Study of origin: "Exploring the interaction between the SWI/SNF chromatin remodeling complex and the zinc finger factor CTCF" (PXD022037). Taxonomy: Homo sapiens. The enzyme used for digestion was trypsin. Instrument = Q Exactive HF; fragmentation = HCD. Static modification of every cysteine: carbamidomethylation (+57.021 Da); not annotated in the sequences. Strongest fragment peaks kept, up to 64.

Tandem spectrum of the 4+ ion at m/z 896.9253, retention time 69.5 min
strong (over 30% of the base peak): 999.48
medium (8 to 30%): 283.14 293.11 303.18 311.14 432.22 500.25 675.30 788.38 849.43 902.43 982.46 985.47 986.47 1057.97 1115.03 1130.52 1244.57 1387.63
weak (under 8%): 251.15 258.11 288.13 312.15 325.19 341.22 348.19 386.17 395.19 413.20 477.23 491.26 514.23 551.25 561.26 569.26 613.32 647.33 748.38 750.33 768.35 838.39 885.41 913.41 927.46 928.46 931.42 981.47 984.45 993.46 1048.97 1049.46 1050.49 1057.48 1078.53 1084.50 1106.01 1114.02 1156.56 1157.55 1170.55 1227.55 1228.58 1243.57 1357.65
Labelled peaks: 303.18: y2, 432.22: y3, 561.26: y4, 675.30: y5, 788.38: y6, 902.43: y7, 999.48: y8, 500.25: y8 2+, 1130.52: y9, 1244.57: y10, 1357.65: y11, 986.47: y24 3+, 258.11: b3, 386.17: b4, 514.23: b5, 838.39: b15 2+, 993.46: b17 2+, 1057.97: b18 2+, 981.47: y8-H2O, 982.46: y8-NH3, 1227.55: y10-NH3, 885.41: b8-H2O, 1243.57: b11-H2O, 984.45: b17-H2O 2+, 1048.97: b18-H2O 2+, 1049.46: b18-NH3 2+, 283.14: FY-CO internal, 293.11: YE internal, 311.14: FY internal, 325.19: PNL internal, 341.22: ILN internal
Putative peptide: ADAQQNKFN[Deamidated]KDQQSAFYEILNMPNLNEEQR (30%); or ADAQQN[Deamidated]KFNKDQQSAFYEILNMPNLNEEQR (30%); or ADAQQNKFNKDQQSAFYEILNMPNLNEEQR with an M+1 precursor (10%); or ADAQQNKFNKDQQ[Deamidated]SAFYEILNMPNLNEEQR (10%)
Source protein: Immunoglobulin G-binding protein A (spa, P38507) | Precursor neutral mass: 3583.672 Da